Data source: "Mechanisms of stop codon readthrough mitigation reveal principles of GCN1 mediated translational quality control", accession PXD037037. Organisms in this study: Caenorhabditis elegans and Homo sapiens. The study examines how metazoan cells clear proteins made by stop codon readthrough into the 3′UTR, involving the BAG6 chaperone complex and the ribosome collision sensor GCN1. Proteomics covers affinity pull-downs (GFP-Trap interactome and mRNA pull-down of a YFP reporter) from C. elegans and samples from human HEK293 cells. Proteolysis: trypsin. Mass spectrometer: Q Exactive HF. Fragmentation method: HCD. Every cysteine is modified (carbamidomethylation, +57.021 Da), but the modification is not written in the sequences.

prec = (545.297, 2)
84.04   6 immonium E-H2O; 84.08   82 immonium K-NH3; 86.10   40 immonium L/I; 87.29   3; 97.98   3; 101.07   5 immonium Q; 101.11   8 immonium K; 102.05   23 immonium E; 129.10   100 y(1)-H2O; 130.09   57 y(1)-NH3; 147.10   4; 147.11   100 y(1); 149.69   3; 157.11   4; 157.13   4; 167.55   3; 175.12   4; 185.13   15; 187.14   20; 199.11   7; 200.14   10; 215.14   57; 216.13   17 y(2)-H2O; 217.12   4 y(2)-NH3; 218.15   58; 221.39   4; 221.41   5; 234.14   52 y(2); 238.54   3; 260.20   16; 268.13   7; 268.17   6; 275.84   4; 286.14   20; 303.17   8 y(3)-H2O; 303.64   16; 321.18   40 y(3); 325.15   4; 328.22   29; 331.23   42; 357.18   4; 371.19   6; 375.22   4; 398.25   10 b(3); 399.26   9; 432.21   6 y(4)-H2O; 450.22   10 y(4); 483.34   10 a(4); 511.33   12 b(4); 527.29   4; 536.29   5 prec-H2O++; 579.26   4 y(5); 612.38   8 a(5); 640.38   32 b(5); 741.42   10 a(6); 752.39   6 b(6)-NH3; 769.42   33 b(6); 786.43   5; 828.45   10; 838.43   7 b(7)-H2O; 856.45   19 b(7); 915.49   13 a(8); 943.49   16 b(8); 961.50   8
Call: RLQIEESSK - fairly confident, 90%
Modifications: none; Theoretical neutral mass: 1088.5826 Da; Bond coverage: 6 of 8; Neutral mass: 1088.579 Da